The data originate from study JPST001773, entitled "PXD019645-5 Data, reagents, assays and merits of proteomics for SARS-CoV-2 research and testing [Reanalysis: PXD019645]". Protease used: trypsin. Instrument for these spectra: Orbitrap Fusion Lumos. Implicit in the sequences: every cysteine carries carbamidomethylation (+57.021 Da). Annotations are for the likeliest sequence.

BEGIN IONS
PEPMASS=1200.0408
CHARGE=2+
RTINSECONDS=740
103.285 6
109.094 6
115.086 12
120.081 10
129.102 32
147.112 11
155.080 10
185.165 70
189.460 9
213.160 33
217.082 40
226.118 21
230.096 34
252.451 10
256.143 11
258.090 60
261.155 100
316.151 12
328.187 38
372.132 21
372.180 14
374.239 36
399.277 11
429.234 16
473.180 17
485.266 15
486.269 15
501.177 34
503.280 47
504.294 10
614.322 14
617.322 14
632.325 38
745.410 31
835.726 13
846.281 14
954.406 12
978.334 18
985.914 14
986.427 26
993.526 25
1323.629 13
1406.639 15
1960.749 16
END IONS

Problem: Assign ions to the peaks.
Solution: y1 +K at 147.112; y2 +N at 261.155; y3 +I at 374.239; y4 +E at 503.280; y5 +E at 632.325; y6 +L at 745.410; y8 +TF at 993.526; y11 +NTD at 1323.629; y16^2+ at 985.914; b2 +IV at 213.160; b3 +D at 328.187; b4 +T at 429.234; y1-H2O at 129.102; y4-H2O at 485.266; y5-H2O at 614.322; a2 at 185.165; int(DT) at 217.082; int(PC-CO) at 230.096; int(PC) at 258.090; int(VDT) at 316.151; int(PCN) at 372.132; int(TPCN) at 473.180; int(PCNE) at 501.177; immonium F at 120.081

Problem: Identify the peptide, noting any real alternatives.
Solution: IVDTPCNEM[Oxidation]NTDTFLEEINK - 99%

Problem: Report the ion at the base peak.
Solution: The signal at m/z 261.155 is annotated y2: the last 2 residues (NK), charge 1+.

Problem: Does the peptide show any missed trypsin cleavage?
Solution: The peptide contains none.